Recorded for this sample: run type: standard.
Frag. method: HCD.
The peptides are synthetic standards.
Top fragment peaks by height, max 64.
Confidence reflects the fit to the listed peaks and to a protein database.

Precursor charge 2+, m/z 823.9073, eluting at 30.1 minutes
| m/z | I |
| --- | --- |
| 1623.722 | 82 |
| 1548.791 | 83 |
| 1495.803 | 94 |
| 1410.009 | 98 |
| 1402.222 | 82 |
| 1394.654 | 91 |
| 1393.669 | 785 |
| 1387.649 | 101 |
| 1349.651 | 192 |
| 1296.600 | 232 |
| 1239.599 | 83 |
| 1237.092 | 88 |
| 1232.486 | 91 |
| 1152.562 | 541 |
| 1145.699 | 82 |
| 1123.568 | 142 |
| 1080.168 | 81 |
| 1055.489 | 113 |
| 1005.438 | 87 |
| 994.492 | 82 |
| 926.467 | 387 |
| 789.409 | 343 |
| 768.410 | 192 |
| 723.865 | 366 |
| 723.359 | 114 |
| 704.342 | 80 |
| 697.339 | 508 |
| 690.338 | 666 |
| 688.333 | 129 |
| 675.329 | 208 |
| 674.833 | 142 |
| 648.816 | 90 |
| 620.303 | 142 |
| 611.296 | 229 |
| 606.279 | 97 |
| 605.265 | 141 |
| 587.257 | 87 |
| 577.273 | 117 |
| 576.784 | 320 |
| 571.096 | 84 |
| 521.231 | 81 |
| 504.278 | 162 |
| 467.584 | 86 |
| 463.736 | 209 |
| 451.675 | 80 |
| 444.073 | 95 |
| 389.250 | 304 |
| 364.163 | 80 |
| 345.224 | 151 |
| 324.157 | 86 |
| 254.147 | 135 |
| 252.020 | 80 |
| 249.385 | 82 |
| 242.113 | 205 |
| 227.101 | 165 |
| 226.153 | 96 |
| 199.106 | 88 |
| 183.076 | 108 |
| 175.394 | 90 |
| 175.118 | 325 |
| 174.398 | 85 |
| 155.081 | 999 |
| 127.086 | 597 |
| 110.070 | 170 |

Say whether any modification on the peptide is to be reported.
No reportable modification.

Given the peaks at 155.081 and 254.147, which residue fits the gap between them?
A gap of 99.066 fits valine (V), residue mass 99.068.

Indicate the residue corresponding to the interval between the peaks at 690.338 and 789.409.
Between the peaks lies a gap of 99.071, matching valine (V), for which the residue mass is 99.068.

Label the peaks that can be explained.
175.118	y1
389.250	y3
504.278	y4
690.338	y6
789.409	y7
926.467	y8
463.736	y8^2
1152.562	y10
576.784	y10^2
1239.599	y11
620.303	y11^2
1296.600	y12
648.816	y12^2
1393.669	y13
697.339	y13^2
155.081	b2
254.147	b3
611.296	y11-H2O^2
688.333	y13-H2O^2
127.086	a2
226.153	a3
199.106	int. PE-CO
227.101	int. PE
242.113	int. PGS
364.163	int. PEH
605.265	int. PGSPEH
110.070	imm H

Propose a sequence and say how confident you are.
- GPVPGSPEHVGEDLTR, 0.99

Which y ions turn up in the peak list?
y1, y3, y4, y6, y7, y8, y10, y11, y12 and y13.